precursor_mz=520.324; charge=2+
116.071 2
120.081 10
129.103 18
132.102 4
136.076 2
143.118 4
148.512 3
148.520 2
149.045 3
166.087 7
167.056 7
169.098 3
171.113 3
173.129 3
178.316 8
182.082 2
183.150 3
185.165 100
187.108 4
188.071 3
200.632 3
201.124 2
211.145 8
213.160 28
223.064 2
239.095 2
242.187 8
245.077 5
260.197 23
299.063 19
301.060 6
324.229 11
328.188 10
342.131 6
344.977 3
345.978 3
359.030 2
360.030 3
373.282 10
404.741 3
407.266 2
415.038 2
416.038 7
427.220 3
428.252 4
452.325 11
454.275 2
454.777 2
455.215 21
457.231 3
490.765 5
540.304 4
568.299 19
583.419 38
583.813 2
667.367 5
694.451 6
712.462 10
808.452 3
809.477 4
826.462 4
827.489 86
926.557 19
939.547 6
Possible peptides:
* LVDEPLLKL [very strong, 99%]
Modified residues: none
Formula: C49H86N10O14
Calculated monoisotopic mass: 1038.6325 Da
Explained intensity: 68%
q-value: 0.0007
Protein: Triokinase/FMN cyclase (TKFC, Q3LXA3)
Location: 318-326
Measured neutral mass: 1038.633 Da
Residues the ladder does not order: P5-L6
Identified fragments: 132.102: y1, 183.150: internal PL-CO, 185.165: a2, 211.145: internal PL, 213.160: b2, 242.187: y2-H2O, 245.077: internal DE, 260.197: y2, 324.229: internal PLL, 328.188: b3, 342.131: internal DEP, 373.282: y3, 452.325: internal PLLK, 454.777: b8²⁺, 455.215: internal DEPL, 457.231: b4, 583.419: y5, 667.367: b6, 694.451: y6-H2O, 712.462: y6, 809.477: y7-H2O, 827.489: y7, 926.557: y8

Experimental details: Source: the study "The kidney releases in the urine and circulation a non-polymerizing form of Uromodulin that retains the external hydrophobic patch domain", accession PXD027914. Species of origin: Homo sapiens. Experimental condition: method: Orbitrap Fusion Lumos, chymotrypsin digest, EThcD. The digest was prepared with chymotrypsin. The method of fragmentation was HCD.